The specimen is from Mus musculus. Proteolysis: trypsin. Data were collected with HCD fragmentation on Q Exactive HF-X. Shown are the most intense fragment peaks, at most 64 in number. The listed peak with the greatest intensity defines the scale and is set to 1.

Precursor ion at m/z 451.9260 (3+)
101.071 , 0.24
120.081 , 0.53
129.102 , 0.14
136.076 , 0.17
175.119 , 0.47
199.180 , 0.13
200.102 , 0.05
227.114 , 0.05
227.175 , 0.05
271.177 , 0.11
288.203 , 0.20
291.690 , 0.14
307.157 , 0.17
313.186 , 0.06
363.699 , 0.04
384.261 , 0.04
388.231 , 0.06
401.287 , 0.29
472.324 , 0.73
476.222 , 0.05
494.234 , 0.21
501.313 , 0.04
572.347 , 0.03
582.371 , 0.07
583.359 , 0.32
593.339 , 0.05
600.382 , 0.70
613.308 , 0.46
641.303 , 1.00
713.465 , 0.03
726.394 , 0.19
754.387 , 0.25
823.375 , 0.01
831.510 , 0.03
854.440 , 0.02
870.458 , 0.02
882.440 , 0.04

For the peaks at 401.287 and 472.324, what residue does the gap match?
The spacing of 71.037 matches alanine (A), whose residue mass is 71.037.

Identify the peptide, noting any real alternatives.
SRYSFIQALIR, 0.99

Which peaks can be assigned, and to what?
641.303: b5
472.324: y4
600.382: y5
120.081: imm(F)
175.119: y1
613.308: a5
583.359: y5-17
401.287: y3
754.387: b6
101.071: imm(Q)
494.234: b4
288.203: y2
726.394: a6
136.076: imm(Y)
199.180: int. LI-28
271.177: y2-17
313.186: int. IQA
227.114: b2-17
476.222: b4-18
227.175: int. LI
200.102: int. QA
882.440: b7
384.261: y3-17
713.465: y6

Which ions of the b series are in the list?
b4, b5, b6 and b7.

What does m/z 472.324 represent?
The ion y4 gives the peak at m/z 472.324; it corresponds to the last 4 residues (ALIR), charge 1+.

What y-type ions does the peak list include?
y1, y2, y3, y4, y5 and y6.